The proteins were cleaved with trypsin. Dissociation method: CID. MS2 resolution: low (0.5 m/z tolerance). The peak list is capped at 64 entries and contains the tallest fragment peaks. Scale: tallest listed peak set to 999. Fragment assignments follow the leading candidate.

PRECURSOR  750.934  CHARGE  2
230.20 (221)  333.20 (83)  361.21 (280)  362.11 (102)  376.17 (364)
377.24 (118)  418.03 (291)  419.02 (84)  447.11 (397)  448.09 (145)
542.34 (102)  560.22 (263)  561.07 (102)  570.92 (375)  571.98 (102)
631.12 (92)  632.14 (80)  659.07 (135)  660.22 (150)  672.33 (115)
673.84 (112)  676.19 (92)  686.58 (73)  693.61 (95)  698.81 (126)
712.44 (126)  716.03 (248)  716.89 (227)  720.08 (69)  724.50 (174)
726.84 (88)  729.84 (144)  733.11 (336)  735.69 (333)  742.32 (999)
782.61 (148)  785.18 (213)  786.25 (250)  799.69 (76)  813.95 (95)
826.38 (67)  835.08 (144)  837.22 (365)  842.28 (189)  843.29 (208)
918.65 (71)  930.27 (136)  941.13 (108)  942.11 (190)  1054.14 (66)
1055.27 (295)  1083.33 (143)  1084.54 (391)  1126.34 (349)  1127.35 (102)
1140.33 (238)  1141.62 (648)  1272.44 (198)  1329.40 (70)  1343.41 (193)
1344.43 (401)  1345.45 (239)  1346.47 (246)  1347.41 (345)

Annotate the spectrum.
  376.17 y1 +K(tmt)
  447.11 y2 +A
  560.22 y3 +L
  785.18 y6 +PGA
  842.28 y7 +G
  1083.33 y10 +PGS
  1140.33 y11 +G
  570.92 y11^2+
  361.21 b1 +(tmt)-M
  418.03 b2 +G
  659.07 b5 +PGS
  716.03 b6 +G
  941.13 b9 +PGA
  1054.14 b10 +L
  333.20 a1
  542.34 y10^2+ or y3-H2O
  631.12 y4 or a5
  377.24 y1 13C
  419.02 b2 13C
  448.09 y2 13C
  561.07 y3 13C

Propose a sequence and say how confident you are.
(tmt)-MGPGSGPGALAK(tmt)
ID confidence: 99%
Alternatives: none

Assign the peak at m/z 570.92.
The ion y11^2+ gives the peak at m/z 570.92; it corresponds to the last 11 residues (GPGSGPGALAK), charge 2+.

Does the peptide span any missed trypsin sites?
Zero.

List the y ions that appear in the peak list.
y1, y2, y3, y6, y7, y10 and y11.